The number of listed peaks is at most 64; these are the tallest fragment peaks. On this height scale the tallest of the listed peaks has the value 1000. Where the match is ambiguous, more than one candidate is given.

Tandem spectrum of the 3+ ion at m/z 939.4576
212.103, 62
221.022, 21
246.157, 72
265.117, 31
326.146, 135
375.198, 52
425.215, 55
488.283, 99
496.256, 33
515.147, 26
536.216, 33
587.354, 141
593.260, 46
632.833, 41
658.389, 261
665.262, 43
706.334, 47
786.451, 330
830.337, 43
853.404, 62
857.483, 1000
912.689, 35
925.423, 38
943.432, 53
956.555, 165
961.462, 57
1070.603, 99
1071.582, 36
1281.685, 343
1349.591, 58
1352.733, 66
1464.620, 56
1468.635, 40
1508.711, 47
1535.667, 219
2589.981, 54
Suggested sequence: ASYTMEFLKYDDAPNNVAQAVIEAR - confident
Mods: none; Molecular formula: C124H190N32O41S; Calculated monoisotopic mass: 2815.3487 Da; Share of listed intensity explained: 87%; Backbone bonds with an ion: 14 of 24; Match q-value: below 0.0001; Observed mass: 2815.351 Da; Residues whose order the peaks leave open: A1-F7, K9-D11, P14-N15, A24-R25
Interpreted peaks: 212.103 is internal-PN, 246.157 is y(2), 265.117 is internal-YT, 326.146 is internal-PNN, 375.198 is y(3), 425.215 is internal-PNNV, 488.283 is y(4), 536.216 is b(5)-H2O, 587.354 is y(5), 632.833 is y(12)-NH3 2+, 658.389 is y(6), 665.262 is b(6)-H2O, 786.451 is y(7), 830.337 is b(7), 857.483 is y(8), 925.423 is b(8)-H2O, 943.432 is b(8), 956.555 is y(9), 1070.603 is y(10), 1281.685 is y(12), 1349.591 is b(11), 1352.733 is y(13), 1464.620 is b(12), 1535.667 is b(13)

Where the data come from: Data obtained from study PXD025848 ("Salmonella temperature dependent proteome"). The sample originates from Salmonella enterica subsp. enterica serovar Typhimurium str. 14028S. The study examines how Salmonella Typhimurium adapts its proteome to growth outside the host, combining nutrient-rich (LB) or minimal (PCN) medium with growth temperatures from 8 °C to 37 °C. Whole-cell lysates of wild-type cultures at late-log phase were analysed by label-free quantification, with three biological replicates per condition. Each lower temperature was compared with 37 °C in the same medium. The proteins were cleaved with trypsin. Spectra were acquired on Q Exactive.